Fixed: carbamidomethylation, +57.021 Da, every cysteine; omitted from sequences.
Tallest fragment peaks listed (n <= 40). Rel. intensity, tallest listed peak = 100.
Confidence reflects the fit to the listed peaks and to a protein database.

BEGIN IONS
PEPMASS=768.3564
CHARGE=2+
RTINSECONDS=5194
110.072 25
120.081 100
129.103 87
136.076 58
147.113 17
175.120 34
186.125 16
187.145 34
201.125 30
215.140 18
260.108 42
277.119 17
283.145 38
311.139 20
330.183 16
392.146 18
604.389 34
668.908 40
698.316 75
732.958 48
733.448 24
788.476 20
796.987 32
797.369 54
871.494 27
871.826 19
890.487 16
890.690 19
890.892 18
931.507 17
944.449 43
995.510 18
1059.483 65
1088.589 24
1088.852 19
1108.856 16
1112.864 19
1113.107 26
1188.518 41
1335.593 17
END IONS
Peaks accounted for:
175.120: y1 +R
698.316: y6
944.449: y8 +FV
1059.483: y9 +D
1188.518: y10 +E
1335.593: y11 +F
201.125: b2 +LS
330.183: b3-H2O
392.146: FED internal
120.081: imm F
Potential peptides: {"LSFEDFVTM[Dioxidation]TASR": "85%"}
Mods: dioxidation on M9 | Molecular formula: C66H102N16O24S | Backbone bonds with an ion: 6 of 12

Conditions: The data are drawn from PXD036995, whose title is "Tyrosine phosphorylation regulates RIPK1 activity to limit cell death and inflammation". The sample was obtained from Homo sapiens. Sample details: strain: HEK293T; material: cells; genotype: overexpression of Flag-tagged human RIPK1; treatment: anti-Flag pull-down of Flag-RIPK1; extract: anti-Flag immunoprecipitate, in-gel tryptic digest. Protein digestion was performed with trypsin. Acquired on Orbitrap Fusion with HCD.